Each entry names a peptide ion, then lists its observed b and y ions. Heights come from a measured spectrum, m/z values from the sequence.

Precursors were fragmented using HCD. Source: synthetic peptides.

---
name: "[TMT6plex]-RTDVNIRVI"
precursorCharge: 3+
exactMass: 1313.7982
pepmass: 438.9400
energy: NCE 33
ions:
  - [929.541, 0.01, "y8"]
  - [828.494, 0.02, "y7"]
  - [815.457, 0.01, "b5"]
  - [713.467, 0.26, "y6"]
  - [614.398, 0.20, "y5"]
  - [500.355, 0.10, "y4"]
  - [465.274, 0.05, "y8++"]
  - [464.774, 0.12, "b6++"]
  - [408.232, 0.27, "b5++"]
  - [387.271, 0.08, "y3"]
  - [351.211, 0.03, "b4++"]
  - [301.677, 1.00, "b3++"]
  - [244.163, 0.02, "b2++"]
  - [231.170, 0.04, "y2"]
  - [193.639, 0.04, "b1++"]
  - [132.102, 0.05, "y1"]

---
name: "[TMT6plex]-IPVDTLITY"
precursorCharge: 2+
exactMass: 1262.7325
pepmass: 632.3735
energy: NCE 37
ions:
  - [981.618, 0.09, "b7"]
  - [868.534, 0.72, "b6"]
  - [755.450, 1.00, "b5"]
  - [654.402, 0.57, "b4"]
  - [539.375, 0.15, "b3"]
  - [440.307, 0.02, "b2"]
  - [343.254, 0.47, "b1"]
  - [283.129, 0.32, "y2"]
  - [182.081, 0.24, "y1"]

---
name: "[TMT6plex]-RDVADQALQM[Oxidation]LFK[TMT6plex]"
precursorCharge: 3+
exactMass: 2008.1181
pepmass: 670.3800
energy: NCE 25
ions:
  - [1226.669, 0.05, "b9"]
  - [1223.702, 0.22, "y8"]
  - [1098.610, 0.17, "b8"]
  - [1024.606, 0.02, "y6"]
  - [985.526, 0.12, "b7"]
  - [914.489, 0.05, "b6"]
  - [911.522, 0.17, "y5"]
  - [817.432, 0.12, "b12++"]
  - [786.431, 0.07, "b5"]
  - [783.464, 0.27, "y4"]
  - [743.898, 0.34, "b11++"]
  - [687.356, 0.44, "b10++"]
  - [636.428, 0.34, "y3"]
  - [613.838, 0.56, "b9++"]
  - [549.809, 0.44, "b8++"]
  - [523.344, 0.56, "y2"]
  - [512.807, 0.05, "y6++"]
  - [501.298, 0.05, "b2"]
  - [493.267, 0.27, "b7++"]
  - [457.748, 0.10, "b6++"]
  - [456.265, 0.10, "y5++"]
  - [393.719, 1.00, "b5++"]
  - [392.235, 0.07, "y4++"]
  - [376.276, 0.29, "y1"]
  - [251.153, 0.10, "b2++"]

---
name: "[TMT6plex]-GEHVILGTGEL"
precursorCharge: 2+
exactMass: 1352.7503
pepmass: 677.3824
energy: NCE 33
ions:
  - [1222.663, 0.01, "b10"]
  - [1093.620, 0.02, "b9"]
  - [1036.599, 0.02, "b8"]
  - [935.551, 0.12, "b7"]
  - [878.530, 0.39, "b6"]
  - [765.446, 0.73, "b5"]
  - [702.403, 0.04, "y7"]
  - [652.362, 0.86, "b4"]
  - [611.835, 0.31, "b10++"]
  - [589.319, 0.16, "y6"]
  - [553.293, 0.65, "b3"]
  - [547.314, 0.17, "b9++"]
  - [518.803, 0.10, "b8++"]
  - [476.235, 0.11, "y5"]
  - [468.279, 0.31, "b7++"]
  - [439.768, 0.43, "b6++"]
  - [419.214, 0.06, "y4"]
  - [416.234, 0.08, "b2"]
  - [383.226, 1.00, "b5++"]
  - [318.166, 0.06, "y3"]
  - [261.145, 0.04, "y2"]
  - [132.102, 0.05, "y1"]

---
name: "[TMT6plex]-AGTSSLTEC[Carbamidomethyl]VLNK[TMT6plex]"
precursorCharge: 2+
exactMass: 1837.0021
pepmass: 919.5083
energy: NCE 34
ions:
  - [1537.809, 0.25, "y12"]
  - [1480.788, 0.25, "y11"]
  - [1462.741, 0.28, "b12"]
  - [1379.740, 0.19, "y10"]
  - [1348.698, 0.36, "b11"]
  - [1292.708, 0.22, "y9"]
  - [1235.614, 0.41, "b10"]
  - [1205.676, 0.21, "y8"]
  - [1136.546, 0.46, "b9"]
  - [1092.592, 0.44, "y7"]
  - [991.544, 0.30, "y6"]
  - [976.515, 0.46, "b8"]
  - [862.502, 0.56, "y5"]
  - [847.472, 0.35, "b7"]
  - [769.408, 0.05, "y12++"]
  - [746.425, 0.49, "b6"]
  - [702.471, 0.27, "y4"]
  - [633.341, 0.48, "b5"]
  - [603.403, 0.77, "y3"]
  - [546.308, 0.35, "b4"]
  - [490.319, 0.97, "y2"]
  - [459.276, 0.38, "b3"]
  - [376.276, 1.00, "y1"]
  - [358.229, 0.28, "b2"]
  - [301.207, 0.67, "b1"]

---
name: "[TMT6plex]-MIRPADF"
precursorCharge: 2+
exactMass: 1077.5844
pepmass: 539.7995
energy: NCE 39
ions:
  - [718.388, 0.10, "y6"]
  - [630.396, 0.07, "b3"]
  - [605.304, 0.03, "y5"]
  - [474.295, 0.23, "b2"]
  - [457.260, 1.00, "b6++"]
  - [449.203, 0.15, "y4"]
  - [399.747, 0.13, "b5++"]
  - [364.228, 0.03, "b4++"]
  - [361.211, 0.31, "b1"]
  - [281.113, 0.13, "y2"]
  - [166.086, 0.17, "y1"]

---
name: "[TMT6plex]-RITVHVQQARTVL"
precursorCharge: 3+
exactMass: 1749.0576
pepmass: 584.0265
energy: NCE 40
ions:
  - [1051.601, 0.15, "y9"]
  - [914.542, 0.44, "y8"]
  - [836.530, 0.19, "b5"]
  - [815.473, 0.67, "y7"]
  - [699.471, 0.26, "b4"]
  - [687.415, 0.29, "y6"]
  - [600.403, 0.13, "b3"]
  - [596.362, 0.14, "b8++"]
  - [559.356, 0.14, "y5"]
  - [532.332, 0.25, "b7++"]
  - [526.304, 0.17, "y9++"]
  - [468.303, 0.36, "b6++"]
  - [418.769, 1.00, "b5++"]
  - [386.271, 0.09, "b1"]
  - [300.705, 0.14, "b3++"]
  - [231.170, 0.06, "y2"]
  - [132.102, 0.08, "y1"]

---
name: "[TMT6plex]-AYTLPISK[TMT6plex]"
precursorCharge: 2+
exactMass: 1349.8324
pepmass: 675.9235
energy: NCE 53
ions:
  - [678.402, 0.03, "b4"]
  - [673.445, 0.06, "y4"]
  - [576.392, 0.03, "y3"]
  - [565.318, 0.21, "b3"]
  - [464.271, 0.47, "b2"]
  - [463.308, 0.17, "y2"]
  - [376.276, 0.12, "y1"]
  - [301.207, 1.00, "b1"]

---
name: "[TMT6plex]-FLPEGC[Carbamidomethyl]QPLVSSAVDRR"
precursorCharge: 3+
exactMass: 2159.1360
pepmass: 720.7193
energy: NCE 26
ions:
  - [722.870, 0.27, "y13++"]
  - [716.418, 0.29, "b4"]
  - [703.385, 0.04, "y6"]
  - [694.359, 0.02, "y12++"]
  - [614.344, 0.02, "y11++"]
  - [550.315, 0.31, "y10++"]
  - [490.323, 0.57, "b2"]
  - [445.246, 0.08, "y8++"]
  - [377.239, 0.29, "b1"]
  - [352.196, 0.04, "y6++"]
  - [331.220, 0.31, "y2"]
  - [175.119, 0.27, "y1"]
  - [166.114, 1.00, "y2++"]

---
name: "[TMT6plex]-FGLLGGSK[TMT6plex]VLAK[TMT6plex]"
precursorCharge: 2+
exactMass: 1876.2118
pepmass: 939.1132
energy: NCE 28
ions:
  - [1501.951, 0.46, "b11"]
  - [1500.988, 0.40, "y11"]
  - [1443.966, 0.12, "y10"]
  - [1430.914, 0.38, "b10"]
  - [1330.882, 0.48, "y9"]
  - [1317.829, 0.44, "b9"]
  - [1218.761, 0.57, "b8"]
  - [1217.798, 1.00, "y8"]
  - [1160.777, 0.26, "y7"]
  - [1103.755, 0.15, "y6"]
  - [1016.723, 0.14, "y5"]
  - [774.471, 0.14, "b6"]
  - [751.479, 0.40, "b11++"]
  - [750.997, 0.39, "y11++"]
  - [722.487, 0.10, "y10++"]
  - [717.450, 0.24, "b5"]
  - [715.960, 0.37, "b10++"]
  - [665.945, 0.23, "y9++"]
  - [660.428, 0.76, "b4"]
  - [659.418, 0.33, "b9++"]
  - [609.884, 0.27, "b8++"]
  - [609.403, 0.28, "y8++"]
  - [580.892, 0.10, "y7++"]
  - [560.397, 0.47, "y3"]
  - [552.381, 0.06, "y6++"]
  - [547.344, 0.93, "b3"]
  - [447.313, 0.52, "y2"]
  - [434.260, 0.41, "b2"]
  - [377.239, 0.40, "b1"]
  - [376.276, 0.63, "y1"]

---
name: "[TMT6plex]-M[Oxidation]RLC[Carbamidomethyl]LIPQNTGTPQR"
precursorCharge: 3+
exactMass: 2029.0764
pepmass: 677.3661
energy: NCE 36
ions:
  - [1497.784, 0.01, "y13"]
  - [1384.700, 0.02, "y12"]
  - [1224.670, 0.02, "y11"]
  - [1111.585, 0.05, "y10"]
  - [1032.590, 0.07, "b6"]
  - [998.501, 1.00, "y9"]
  - [928.490, 0.01, "b14++"]
  - [919.505, 0.07, "b5"]
  - [901.449, 0.14, "y8"]
  - [815.934, 0.03, "b12++"]
  - [806.421, 0.02, "b4"]
  - [773.390, 0.31, "y7"]
  - [765.410, 0.02, "b11++"]
  - [736.899, 0.01, "b10++"]
  - [686.376, 0.04, "b9++"]
  - [659.347, 0.15, "y6"]
  - [629.354, 0.05, "b8++"]
  - [558.299, 0.15, "y5"]
  - [516.798, 0.12, "b6++"]
  - [501.278, 0.02, "y4"]
  - [499.754, 0.21, "y9++"]
  - [460.256, 0.11, "b5++"]
  - [403.714, 0.05, "b4++"]
  - [400.230, 0.11, "y3"]
  - [267.157, 0.02, "b2++"]
  - [175.119, 0.22, "y1"]